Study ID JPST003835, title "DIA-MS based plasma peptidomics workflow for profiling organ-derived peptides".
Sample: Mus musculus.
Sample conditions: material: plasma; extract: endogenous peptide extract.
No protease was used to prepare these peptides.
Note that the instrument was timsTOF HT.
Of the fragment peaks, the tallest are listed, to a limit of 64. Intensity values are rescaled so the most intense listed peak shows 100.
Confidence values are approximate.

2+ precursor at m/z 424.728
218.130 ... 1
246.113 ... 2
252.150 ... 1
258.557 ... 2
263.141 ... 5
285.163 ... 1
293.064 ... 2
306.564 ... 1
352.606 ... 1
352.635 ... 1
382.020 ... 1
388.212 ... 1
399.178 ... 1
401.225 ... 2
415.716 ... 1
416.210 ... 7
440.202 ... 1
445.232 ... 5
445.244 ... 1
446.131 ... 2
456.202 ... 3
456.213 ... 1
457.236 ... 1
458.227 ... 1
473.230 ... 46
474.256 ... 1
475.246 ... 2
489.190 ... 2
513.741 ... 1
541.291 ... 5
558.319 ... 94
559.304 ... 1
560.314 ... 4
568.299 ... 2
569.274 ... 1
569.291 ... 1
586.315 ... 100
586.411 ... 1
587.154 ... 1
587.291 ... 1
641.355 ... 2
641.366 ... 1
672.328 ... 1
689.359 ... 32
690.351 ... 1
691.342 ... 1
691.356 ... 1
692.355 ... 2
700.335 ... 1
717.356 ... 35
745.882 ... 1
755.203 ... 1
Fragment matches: 586.32 b6; 558.32 a6; 473.23 b5; 717.36 b7; 689.36 a7; 416.21 b4; 263.14 y2; 445.23 a5; 456.20 b5-NH3; 692.36 y7; 568.30 b6-H2O; 569.29 b6-NH3; 415.72 prec-H2O++; 388.21 a4; 285.16 b3; 399.18 b4-NH3; 700.34 b7-NH3
Shortlist:
1. RGAMGIML - almost certain, 99%
Mods: none; Chemical formula: C35H65N11O9S2; Calculated monoisotopic mass: 847.4408 Da; Matched intensity: 86%